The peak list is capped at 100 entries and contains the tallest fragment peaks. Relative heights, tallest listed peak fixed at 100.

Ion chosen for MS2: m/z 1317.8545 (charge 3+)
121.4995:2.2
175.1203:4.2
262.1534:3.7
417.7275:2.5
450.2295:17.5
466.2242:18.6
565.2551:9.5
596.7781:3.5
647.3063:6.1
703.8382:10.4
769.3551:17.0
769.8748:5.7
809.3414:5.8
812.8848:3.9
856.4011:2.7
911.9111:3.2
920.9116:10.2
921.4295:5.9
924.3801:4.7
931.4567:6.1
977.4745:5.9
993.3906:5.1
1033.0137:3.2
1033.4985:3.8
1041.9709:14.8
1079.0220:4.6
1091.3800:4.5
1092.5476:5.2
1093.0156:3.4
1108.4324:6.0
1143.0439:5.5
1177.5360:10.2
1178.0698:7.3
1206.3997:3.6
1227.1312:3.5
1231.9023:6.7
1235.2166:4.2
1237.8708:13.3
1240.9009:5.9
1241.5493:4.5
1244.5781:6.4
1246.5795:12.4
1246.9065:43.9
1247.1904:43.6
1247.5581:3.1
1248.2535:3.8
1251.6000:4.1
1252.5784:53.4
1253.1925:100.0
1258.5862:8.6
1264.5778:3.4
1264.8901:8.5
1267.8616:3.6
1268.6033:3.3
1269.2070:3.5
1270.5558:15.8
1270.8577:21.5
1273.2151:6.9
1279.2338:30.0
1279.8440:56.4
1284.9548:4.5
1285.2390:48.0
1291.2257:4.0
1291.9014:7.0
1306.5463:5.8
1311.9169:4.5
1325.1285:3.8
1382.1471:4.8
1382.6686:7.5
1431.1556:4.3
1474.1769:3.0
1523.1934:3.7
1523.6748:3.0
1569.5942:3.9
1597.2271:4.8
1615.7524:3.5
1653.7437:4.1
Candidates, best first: {"RREPGGYDSSSTLMSSELETTS(+79.97)FFDS(+79.97)DEDDSTSR": "70%", "RREPGGYDSSSTLMSSELET(+79.97)TSFFDS(+79.97)DEDDSTSR": "15%", "RREPGGYDSSSTLMSSELETT(+79.97)SFFDS(+79.97)DEDDSTSR": "15%"}
Localization is not certain.
Protein: Segment polarity protein dishevelled homolog DVL-3 (DVL3, Q92997) | Protein positions: 167-200 | Taxon: Homo sapiens | Neutral mass: 3950.542 Da
Fragment assignments for the leading candidate:
- 175.1203: y1
- 262.1534: y2
- 450.2295: y4
- 565.2551: y5
- 809.3414: y7
- 924.3801: y8
- 1091.3800: y9
- 1206.3997: y10
- 931.4567: b8
- 466.2242: b8^2
- 596.7781: b11^2
- 647.3063: b12^2
- 703.8382: b13^2
- 769.3551: b14^2
- 812.8848: b15^2
- 856.4011: b16^2
- 920.9116: b17^2
- 977.4745: b18^2
- 1041.9709: b19^2
- 1143.0439: b21^2
- 993.3906: y9-H3PO4
- 1108.4324: y10-H3PO4
- 911.9111: b17-H2O^2
- 1177.5360: b22-H3PO4^2
- 1382.1471: b25-H3PO4^2

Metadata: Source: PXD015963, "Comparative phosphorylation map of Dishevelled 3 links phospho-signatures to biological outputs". Source organism: Homo sapiens. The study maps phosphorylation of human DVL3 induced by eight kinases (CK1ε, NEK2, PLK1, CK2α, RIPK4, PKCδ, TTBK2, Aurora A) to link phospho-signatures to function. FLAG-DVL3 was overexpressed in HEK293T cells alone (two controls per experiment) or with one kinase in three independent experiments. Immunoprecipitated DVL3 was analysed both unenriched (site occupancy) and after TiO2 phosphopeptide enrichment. Sample details: strain: HEK293T; material: cells, anti-FLAG immunoprecipitate (DVL3 gel band); genotype: FLAG-DVL3 overexpression; treatment: Aurora A co-expression; extract: TiO2 phosphopeptide enrichment. The protease used was trypsin. Mass spectrometer LTQ Orbitrap Elite, fragmentation HCD.